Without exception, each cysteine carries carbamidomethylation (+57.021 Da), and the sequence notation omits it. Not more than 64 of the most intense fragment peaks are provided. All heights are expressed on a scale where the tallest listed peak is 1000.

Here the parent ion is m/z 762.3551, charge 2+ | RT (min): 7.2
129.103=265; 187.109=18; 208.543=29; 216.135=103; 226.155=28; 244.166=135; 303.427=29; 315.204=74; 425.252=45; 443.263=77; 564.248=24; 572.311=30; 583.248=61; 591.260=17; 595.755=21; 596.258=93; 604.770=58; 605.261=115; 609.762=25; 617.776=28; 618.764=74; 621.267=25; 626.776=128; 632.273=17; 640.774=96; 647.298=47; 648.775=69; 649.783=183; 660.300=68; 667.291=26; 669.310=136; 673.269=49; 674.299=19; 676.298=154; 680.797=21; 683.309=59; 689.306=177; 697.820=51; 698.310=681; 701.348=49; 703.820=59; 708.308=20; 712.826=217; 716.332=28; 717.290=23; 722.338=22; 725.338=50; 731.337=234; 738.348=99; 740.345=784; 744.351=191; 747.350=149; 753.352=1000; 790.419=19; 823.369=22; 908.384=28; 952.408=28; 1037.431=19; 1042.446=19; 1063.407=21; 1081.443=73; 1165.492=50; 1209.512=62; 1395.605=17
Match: unidentified
Observed mass: 1522.696 Da

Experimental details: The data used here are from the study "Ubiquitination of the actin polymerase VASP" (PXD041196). Species sampled: Homo sapiens. The sample: strain: HEK293; material: immunoprecipitated Myc-VASP gel band; genotype: overexpression of Myc-tagged human VASP; treatment: MG-132; dose: 10 µM; time: 1 h; extract: Myc immunoprecipitation. Proteins were cut into peptides with trypsin. These are HCD spectra acquired on Q Exactive HF.